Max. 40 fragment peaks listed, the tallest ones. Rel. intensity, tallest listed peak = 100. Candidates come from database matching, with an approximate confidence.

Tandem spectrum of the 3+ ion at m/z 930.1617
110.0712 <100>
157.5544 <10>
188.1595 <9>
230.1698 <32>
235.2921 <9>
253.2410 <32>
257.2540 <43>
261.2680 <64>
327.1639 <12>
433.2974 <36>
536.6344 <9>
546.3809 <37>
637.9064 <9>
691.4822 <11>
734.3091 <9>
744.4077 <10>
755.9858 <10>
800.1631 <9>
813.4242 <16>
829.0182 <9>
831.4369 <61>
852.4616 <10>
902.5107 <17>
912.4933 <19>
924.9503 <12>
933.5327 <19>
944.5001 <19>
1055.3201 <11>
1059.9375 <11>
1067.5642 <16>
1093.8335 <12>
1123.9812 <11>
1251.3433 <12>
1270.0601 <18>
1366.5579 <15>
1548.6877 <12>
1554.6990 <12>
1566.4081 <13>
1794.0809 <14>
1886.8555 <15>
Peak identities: 110.0712 is imm. H | 230.1698 is cleaved tag | 433.2974 is y2+ | 546.3809 is y3+ | 744.4077 is b5+ | 813.4242 is b6-H2O+ | 831.4369 is b6+ | 852.4616 is y13-H2O++ | 912.4933 is b7-H2O+ | 933.5327 is y6+ | 1067.5642 is b8+
Suggested sequence: (+229.16)-QIGESSVHITEMNSLNC(+57.02)IIGK(+229.16), highly likely
PTMs: a TMT 6/10/11-plex tag on the N-terminus, carbamidomethylation on C17 and a TMT 6/10/11-plex tag on K21
Theoretical neutral mass: 2787.4665 Da
Mass error: -1.2 ppm
Matched intensity: 44%
Bond coverage: 6 of 20
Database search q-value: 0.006
Source protein: Thyroglobulin type-1 domain-containing protein (MGAL_10B089008, A0A8B6C4T2)
Position in protein: 140-160
Measured neutral mass: 2787.463 Da

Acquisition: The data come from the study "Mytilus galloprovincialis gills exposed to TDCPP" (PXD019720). Species of origin: Mytilus galloprovincialis. Experimental condition: run type: fraction series; material: gills; mixed conditions: control, solvent control (acetone) and TDCPP 10 µg/L at 7 and 28 days; extract: high pH reversed-phase peptide fraction; fraction: fraction 7. Digestion: trypsin. The spectra were recorded on LTQ Orbitrap Elite.